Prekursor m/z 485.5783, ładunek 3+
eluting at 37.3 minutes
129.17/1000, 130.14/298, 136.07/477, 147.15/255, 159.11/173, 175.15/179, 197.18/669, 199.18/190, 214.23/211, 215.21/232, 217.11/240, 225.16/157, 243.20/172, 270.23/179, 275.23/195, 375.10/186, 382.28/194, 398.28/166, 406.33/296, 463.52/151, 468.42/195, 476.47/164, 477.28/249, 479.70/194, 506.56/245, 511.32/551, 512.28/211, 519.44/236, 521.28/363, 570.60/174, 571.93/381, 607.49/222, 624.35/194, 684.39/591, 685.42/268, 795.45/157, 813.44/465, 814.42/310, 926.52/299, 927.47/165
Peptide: QLASELEYDMKK
Reliability: 99%
Modified residues: none; Mass error: +0.5 ppm; Matched intensity: 65%; Protein: Condensin-2 complex subunit D3 (NCAPD3, P42695); Residues: 1247-1258; Order taken from the database: Q1-L2, S4-E5
Peak identities: 147.15 (y1 +K) | 275.23 (y2 +K) | 406.33 (y3 +M) | 521.28 (y4 +D) | 684.39 (y5 +Y) | 813.44 (y6 +E) | 926.52 (y7 +L) | 571.93 (y9^2+ +SE) | 607.49 (y10^2+ +A) | 129.17 (y1-H2O) | 795.45 (y6-H2O) | 398.28 (y6-H2O^2+) | 519.44 (y8-H2O^2+) | 225.16 (b2-NH3) | 382.28 (b4-H2O) | 511.32 (b5-H2O) | 624.35 (b6-H2O) | 214.23 (a2) | 479.70 (parent-H2O^3+) | 136.07 (immonium Y) | 685.42 (y5 13C) | 814.42 (y6 13C) | 927.47 (y7 13C)

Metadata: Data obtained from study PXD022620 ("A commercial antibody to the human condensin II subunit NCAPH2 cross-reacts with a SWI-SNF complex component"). Organism: Homo sapiens. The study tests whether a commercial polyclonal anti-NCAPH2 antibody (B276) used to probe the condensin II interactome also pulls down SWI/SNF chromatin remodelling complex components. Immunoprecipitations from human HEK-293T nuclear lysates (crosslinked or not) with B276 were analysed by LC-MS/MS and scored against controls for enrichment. Conditions of this sample: extract: on-bead tryptic digest of immunoprecipitate; method: Orbitrap Fusion. Peptides were produced with trypsin as the protease. Acquired with HCD fragmentation. Fragment masses are of low resolution, good to about 0.5 m/z.